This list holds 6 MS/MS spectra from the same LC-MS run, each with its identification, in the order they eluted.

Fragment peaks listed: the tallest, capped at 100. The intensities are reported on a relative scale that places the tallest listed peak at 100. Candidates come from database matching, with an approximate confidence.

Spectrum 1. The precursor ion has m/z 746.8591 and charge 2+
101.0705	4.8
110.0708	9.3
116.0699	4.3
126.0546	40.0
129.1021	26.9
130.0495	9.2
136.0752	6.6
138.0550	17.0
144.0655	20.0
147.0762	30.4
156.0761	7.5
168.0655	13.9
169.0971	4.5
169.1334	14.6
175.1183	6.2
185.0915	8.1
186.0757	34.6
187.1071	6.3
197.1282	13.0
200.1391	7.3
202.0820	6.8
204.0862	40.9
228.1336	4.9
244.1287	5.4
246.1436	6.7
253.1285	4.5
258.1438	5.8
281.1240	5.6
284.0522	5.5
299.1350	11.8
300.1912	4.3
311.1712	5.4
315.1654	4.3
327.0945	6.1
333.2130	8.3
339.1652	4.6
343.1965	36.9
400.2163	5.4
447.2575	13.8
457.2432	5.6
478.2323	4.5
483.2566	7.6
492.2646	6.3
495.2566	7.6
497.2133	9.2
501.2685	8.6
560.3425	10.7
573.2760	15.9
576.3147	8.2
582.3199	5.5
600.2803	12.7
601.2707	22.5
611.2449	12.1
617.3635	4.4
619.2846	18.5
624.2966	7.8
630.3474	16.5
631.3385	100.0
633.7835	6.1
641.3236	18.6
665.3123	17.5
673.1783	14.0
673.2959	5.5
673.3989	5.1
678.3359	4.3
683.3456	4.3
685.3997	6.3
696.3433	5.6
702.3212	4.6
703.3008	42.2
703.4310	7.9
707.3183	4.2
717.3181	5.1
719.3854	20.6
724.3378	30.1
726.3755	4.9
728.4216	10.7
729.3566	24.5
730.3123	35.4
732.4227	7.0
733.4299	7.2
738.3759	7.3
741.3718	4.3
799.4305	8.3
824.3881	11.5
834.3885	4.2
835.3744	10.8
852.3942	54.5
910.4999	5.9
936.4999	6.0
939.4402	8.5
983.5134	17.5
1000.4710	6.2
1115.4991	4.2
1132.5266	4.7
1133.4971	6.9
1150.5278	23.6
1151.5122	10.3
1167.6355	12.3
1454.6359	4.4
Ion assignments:
147.0762	y1 +Q
246.1436	y2 +V
343.1965	y3 +P
457.2432	y4 +N
641.3236	y6 +PS
497.2133	b5
611.2449	b6 +N
724.3378	b7 +I
852.3942	b8 +Q
1150.5278	b11 +PSN
624.2966	b12++ +P
130.0495	y1-NH3
228.1336	y2-H2O
707.3183	b7-NH3
834.3885	b8-H2O
835.3744	b8-NH3
1132.5266	b11-H2O
1133.4971	b11-NH3
665.3123	b13-NH3++
696.3433	a7
281.1240	internal PSN-H2O
299.1350	internal PSN
311.1712	internal NPV
495.2566	internal PSNPV
101.0705	immonium Q
110.0708	immonium H
Best hit: SSGHQNIQPSNPVQ [99%]
Molecular formula: C61H97N21O23
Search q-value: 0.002
Taxon: Diaphorina citri

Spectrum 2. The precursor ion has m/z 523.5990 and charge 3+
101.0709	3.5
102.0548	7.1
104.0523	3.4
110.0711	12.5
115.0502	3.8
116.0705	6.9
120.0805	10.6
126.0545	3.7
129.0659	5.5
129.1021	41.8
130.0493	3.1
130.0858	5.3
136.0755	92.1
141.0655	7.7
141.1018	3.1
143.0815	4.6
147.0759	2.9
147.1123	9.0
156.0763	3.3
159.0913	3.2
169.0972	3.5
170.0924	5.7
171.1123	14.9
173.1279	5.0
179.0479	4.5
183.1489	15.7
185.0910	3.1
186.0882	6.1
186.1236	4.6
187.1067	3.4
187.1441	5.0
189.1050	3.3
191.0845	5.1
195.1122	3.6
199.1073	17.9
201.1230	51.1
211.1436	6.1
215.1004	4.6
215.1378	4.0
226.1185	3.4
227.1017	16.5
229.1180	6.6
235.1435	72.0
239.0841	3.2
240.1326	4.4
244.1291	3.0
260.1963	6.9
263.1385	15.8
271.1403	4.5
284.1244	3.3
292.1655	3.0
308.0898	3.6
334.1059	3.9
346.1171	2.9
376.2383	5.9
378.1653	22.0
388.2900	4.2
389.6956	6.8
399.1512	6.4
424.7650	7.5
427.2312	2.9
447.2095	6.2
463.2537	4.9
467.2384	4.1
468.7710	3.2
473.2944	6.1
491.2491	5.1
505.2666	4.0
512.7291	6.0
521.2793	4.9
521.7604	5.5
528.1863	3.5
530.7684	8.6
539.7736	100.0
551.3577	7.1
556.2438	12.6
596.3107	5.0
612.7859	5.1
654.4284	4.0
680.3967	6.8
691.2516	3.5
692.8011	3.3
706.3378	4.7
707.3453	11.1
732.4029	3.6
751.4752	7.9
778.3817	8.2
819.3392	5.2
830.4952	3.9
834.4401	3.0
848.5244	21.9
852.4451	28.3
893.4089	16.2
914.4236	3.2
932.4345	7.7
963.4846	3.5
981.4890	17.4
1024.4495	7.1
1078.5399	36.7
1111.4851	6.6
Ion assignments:
147.1123	y1 +K
260.1963	y2 +L
388.2900	y3 +K
551.3577	y4 +Y
680.3967	y5 +E
852.4451	y7 +GD
981.4890	y8 +E
1078.5399	y9 +P
539.7736	y9++
596.3107	y10++ +I
263.1385	b2 +YV
378.1653	b3 +D
491.2491	b4 +I
129.1021	y1-H2O
130.0858	y1-NH3
834.4401	y7-H2O
963.4846	y8-H2O
530.7684	y9-H2O++
235.1435	a2
463.2537	a4
183.1489	internal IP-CO
187.1067	internal VD-CO
199.1073	internal PE-CO
201.1230	internal DI-CO
211.1436	internal IP
215.1004	internal VD
227.1017	internal PE
229.1180	internal DI
284.1244	internal PEG
292.1655	internal YK
399.1512	internal PEGD
691.2516	internal PEGDEY
102.0548	immonium E
136.0755	immonium Y
Best hit: YVDIPEGDEYKLK [99%]
Molecular formula: C72H109N15O24
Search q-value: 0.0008

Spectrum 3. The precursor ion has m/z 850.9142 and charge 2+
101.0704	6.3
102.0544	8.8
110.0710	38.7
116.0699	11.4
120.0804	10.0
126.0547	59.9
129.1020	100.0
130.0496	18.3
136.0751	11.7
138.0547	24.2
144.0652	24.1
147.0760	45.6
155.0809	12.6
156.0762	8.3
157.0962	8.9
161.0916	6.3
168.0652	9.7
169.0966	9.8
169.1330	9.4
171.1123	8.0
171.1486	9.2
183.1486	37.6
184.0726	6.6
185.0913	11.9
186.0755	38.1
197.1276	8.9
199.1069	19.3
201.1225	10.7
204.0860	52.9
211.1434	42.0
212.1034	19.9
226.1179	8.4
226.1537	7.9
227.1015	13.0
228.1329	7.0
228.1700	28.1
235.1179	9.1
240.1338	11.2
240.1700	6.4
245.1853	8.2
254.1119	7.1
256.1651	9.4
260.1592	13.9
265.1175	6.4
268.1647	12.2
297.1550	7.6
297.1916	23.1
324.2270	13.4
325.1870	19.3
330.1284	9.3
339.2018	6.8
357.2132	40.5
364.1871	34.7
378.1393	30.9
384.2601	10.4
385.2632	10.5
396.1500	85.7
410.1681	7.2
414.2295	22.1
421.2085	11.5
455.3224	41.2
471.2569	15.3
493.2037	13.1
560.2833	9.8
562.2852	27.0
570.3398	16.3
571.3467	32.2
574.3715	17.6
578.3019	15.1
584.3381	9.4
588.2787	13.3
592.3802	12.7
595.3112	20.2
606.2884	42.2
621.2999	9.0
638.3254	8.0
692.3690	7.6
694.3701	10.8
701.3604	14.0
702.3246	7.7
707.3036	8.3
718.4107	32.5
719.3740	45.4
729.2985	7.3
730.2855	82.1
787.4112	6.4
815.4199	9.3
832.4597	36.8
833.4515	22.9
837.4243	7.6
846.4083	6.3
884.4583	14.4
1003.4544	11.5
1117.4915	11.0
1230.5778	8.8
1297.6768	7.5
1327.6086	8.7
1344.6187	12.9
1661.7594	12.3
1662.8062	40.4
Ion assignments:
147.0760	y1 +Q
260.1592	y2 +L
357.2132	y3 +P
414.2295	y4 +G
471.2569	y5 +G
584.3381	y6 +L
185.0913	b2 +SP
707.3036	b8
1003.4544	b11 +PAQ
1117.4915	b12 +N
1230.5778	b13 +L
1344.6187	b15 +GG
130.0496	y1-NH3
339.2018	y3-H2O
254.1119	b3-H2O
1327.6086	b15-NH3
157.0962	a2
101.0704	immonium Q
120.0804	immonium F
Best hit: SPSSSFGGPAQNLGGPLQ [90%]
Molecular formula: C73H113N21O26
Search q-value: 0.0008
Taxon: Diaphorina citri

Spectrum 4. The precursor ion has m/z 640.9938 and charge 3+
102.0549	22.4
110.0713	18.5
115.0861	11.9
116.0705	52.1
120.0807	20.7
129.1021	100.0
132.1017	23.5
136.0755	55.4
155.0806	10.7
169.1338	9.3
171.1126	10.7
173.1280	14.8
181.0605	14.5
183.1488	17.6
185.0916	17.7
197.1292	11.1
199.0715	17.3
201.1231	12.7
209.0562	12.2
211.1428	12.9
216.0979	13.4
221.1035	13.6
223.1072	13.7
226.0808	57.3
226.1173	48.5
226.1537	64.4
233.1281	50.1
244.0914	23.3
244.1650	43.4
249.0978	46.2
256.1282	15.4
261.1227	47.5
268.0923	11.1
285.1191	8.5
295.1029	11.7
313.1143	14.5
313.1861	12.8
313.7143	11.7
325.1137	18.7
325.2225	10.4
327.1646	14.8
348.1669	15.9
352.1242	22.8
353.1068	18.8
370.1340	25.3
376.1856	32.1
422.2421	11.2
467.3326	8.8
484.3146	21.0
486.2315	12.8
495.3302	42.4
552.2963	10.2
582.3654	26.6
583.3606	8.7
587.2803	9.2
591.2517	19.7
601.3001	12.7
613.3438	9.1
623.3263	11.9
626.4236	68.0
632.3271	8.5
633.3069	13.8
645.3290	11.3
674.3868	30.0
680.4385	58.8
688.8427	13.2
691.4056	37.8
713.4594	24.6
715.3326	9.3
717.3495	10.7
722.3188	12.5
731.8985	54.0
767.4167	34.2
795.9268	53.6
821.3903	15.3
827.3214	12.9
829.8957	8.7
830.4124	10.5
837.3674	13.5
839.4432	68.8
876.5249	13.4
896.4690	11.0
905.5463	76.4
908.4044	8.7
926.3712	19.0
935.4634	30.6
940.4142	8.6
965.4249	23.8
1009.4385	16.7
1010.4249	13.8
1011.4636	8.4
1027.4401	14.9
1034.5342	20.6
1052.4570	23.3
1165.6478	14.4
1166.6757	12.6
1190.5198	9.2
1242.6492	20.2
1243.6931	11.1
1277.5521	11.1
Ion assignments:
132.1017	y1 +L
626.4236	y6
313.7143	y6++
713.4594	y7 +S
876.5249	y8 +Y
674.3868	y12++
731.8985	y13++ +D
767.4167	y14++ +A
795.9268	y15++ +G
839.4432	y16++ +S
896.4690	y17++ +N
244.0914	b2 +EN
226.0808	b2-H2O
313.1143	b3-H2O
370.1340	b4-H2O
827.3214	b8-H2O
940.4142	b9-H2O
1027.4401	b10-H2O
1190.5198	b11-H2O
1277.5521	b12-H2O
829.8957	b16-H2O++
102.0549	a1
216.0979	a2
313.1861	internal SPK
325.2225	internal PKV
495.3302	internal PKVGL
136.0755	immonium Y
Best hit: ENSGADDRLSYSPKVGLL [99%]
Molecular formula: C82H133N23O30
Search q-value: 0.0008
Taxon: Diaphorina citri

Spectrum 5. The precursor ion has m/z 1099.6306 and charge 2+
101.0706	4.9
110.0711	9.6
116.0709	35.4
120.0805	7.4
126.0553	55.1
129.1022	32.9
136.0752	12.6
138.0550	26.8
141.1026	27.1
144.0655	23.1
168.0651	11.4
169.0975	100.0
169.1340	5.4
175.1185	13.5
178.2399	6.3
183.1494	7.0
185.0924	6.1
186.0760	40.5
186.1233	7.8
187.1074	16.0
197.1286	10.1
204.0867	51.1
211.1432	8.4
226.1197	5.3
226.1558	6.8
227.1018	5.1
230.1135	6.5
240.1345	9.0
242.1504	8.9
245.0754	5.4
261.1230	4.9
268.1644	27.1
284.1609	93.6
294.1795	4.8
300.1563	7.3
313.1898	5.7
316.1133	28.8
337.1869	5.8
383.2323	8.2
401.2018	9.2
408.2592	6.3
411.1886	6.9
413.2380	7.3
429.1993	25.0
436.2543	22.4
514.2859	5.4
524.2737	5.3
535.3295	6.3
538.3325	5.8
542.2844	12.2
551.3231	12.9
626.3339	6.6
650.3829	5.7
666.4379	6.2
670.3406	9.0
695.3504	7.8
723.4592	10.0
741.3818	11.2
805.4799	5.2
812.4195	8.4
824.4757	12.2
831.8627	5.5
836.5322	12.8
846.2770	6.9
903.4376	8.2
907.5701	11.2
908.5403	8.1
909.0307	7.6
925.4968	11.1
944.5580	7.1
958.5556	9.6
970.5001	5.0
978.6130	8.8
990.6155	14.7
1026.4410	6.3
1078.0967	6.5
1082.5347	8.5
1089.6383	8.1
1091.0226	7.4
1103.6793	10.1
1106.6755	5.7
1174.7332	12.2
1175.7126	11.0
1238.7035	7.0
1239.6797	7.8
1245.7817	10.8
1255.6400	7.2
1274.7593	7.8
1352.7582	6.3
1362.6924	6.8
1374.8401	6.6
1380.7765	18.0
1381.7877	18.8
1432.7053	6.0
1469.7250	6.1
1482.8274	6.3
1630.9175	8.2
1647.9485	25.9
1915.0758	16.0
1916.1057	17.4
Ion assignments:
116.0709	y1 +P
187.1074	y2 +A
284.1609	y3 +P
383.2323	y4 +V
551.3231	y6 +PA
650.3829	y7 +V
245.0754	b2 +ED
316.1133	b3 +A
429.1993	b4 +L
542.2844	b5 +L
670.3406	b6 +Q
741.3818	b7 +A
812.4195	b8 +A
925.4968	b9 +L
1238.7035	b12 +GKK
1380.7765	b14 +AA
1647.9485	b17 +PAV
824.4757	b17++
1915.0758	b20 +PAV
169.0975	y2-H2O
411.1886	b4-H2O
524.2737	b5-H2O
1630.9175	b17-NH3
401.2018	a4
514.2859	a5
240.1345	internal AAP
242.1504	internal ALG
268.1644	internal PAV
300.1563	internal DAL
313.1898	internal LQA
413.2380	internal DALL
436.2543	internal PAVPA
101.0706	immonium Q
1381.7877	b14 13C
Best hit: EDALLQAALGKKAAPAVPAVPAP [98%]
Molecular formula: C100H168N26O29
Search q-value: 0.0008

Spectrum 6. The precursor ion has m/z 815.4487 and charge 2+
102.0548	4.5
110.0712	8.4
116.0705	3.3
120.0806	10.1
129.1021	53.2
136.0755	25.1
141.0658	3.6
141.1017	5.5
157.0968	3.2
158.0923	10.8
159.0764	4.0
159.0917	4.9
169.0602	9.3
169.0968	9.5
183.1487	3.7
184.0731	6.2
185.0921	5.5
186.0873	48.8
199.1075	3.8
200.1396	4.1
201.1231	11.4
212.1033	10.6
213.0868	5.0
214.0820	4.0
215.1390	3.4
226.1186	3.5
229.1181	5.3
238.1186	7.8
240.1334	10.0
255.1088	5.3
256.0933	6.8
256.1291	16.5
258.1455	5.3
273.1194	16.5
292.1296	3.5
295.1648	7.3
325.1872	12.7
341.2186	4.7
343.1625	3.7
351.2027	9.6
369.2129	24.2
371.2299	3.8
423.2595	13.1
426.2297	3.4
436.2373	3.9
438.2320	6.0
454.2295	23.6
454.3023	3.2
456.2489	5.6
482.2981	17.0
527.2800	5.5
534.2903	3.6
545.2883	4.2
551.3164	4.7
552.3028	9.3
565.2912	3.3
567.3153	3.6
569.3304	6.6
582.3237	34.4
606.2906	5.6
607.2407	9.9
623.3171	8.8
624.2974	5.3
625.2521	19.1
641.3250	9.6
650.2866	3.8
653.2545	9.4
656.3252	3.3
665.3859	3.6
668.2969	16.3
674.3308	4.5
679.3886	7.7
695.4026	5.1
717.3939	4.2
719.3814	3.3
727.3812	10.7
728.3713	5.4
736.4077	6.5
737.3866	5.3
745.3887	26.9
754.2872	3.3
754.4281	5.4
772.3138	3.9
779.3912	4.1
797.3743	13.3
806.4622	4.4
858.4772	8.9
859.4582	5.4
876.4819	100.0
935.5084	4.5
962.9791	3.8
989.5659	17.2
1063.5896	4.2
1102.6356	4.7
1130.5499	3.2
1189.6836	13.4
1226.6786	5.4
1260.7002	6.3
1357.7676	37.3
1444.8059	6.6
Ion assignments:
295.1648	y2 +YL
423.2595	y3 +K
552.3028	y4 +E
665.3859	y5 +I
876.4819	y7 +PN
989.5659	y8 +I
1189.6836	y10 +SL
1357.7676	y12 +PA
679.3886	y12++
1444.8059	y13 +S
186.0873	b2 +NA
273.1194	b3 +S
641.3250	b7
534.2903	y4-H2O
858.4772	y7-H2O
859.4582	y7-NH3
169.0602	b2-NH3
255.1088	b3-H2O
256.0933	b3-NH3
623.3171	b7-H2O
624.2974	b7-NH3
737.3866	b8-NH3
158.0923	a2
141.0658	internal AS-H2O
141.1017	internal PA-CO
157.0968	internal SP-CO
159.0764	internal AS
169.0968	internal PA
185.0921	internal SP
201.1231	internal SL
212.1033	internal PN
238.1186	internal ASP-H2O
240.1334	internal EK-H2O
256.1291	internal ASP
258.1455	internal EK
325.1872	internal IPN
343.1625	internal SPAS
369.2129	internal PASL
371.2299	internal IEK
454.2295	internal PNIE
482.2981	internal PASLI
582.3237	internal PNIEK
745.3887	internal PNIEKY
102.0548	immonium E
136.0755	immonium Y
Best hit: NASPASLIPNIEKYL [99%]
Molecular formula: C74H120N18O23
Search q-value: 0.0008
Taxon: Diaphorina citri

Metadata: Sample species: Diaphorina citri. Peptides extracted with phenol, chloroform/methanol or TCA/acetone methods, separated by centrifugal ultrafiltration, desalted, and analysed by high-resolution LC-MS/MS on an Orbitrap Fusion Lumos. Data were acquired on peptides that had not been treated with a protease. Data acquired on Orbitrap Fusion Lumos.